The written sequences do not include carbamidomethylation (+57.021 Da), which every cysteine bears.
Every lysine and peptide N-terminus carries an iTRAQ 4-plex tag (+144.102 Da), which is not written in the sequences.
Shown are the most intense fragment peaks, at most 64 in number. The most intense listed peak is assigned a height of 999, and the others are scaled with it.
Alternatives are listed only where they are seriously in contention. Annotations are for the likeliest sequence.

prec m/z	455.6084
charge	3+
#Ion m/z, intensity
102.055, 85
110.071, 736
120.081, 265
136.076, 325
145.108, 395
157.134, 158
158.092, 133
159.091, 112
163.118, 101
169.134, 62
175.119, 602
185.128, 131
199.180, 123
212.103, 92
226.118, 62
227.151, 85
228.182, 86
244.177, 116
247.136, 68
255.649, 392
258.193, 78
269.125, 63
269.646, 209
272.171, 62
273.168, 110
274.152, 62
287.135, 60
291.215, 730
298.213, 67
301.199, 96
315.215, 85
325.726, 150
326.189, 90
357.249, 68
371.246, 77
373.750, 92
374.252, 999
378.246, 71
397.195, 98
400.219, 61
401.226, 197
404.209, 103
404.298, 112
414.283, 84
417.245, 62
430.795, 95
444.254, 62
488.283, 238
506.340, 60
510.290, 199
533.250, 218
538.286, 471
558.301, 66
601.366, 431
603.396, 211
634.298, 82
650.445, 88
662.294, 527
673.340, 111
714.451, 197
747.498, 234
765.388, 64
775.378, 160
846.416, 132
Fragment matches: 102.055 is E immonium, 110.071 is H immonium, 145.108 is intact tag, 158.092 is y1-NH3, 175.119 is y1, 269.646 is b3++, 273.168 is b1, 287.135 is y2-NH3, 298.213 is internal-ILA, 326.189 is b4++, 400.219 is y3-NH3, 401.226 is b2, 417.245 is y3, 488.283 is y4, 510.290 is a3, 538.286 is b3, 601.366 is y5, 714.451 is y6
Top hit: QQHLILALER, 99%
Mods: only the fixed ones
Molecular formula: C58[13C]3H105N18[15N]O16
Monoisotopic mass: 1363.8058 Da
Mass error: -1.8 ppm
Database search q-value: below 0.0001
Neutral mass: 1363.803 Da

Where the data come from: The sample comes from Mus musculus. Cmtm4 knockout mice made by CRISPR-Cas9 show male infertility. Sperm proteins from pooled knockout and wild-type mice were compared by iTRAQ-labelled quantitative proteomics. The sample: material: sperm; itraq mix: Cmtm4 knockout and wild type. Cleavage enzyme: trypsin. Tandem mass spectra were obtained on Q Exactive.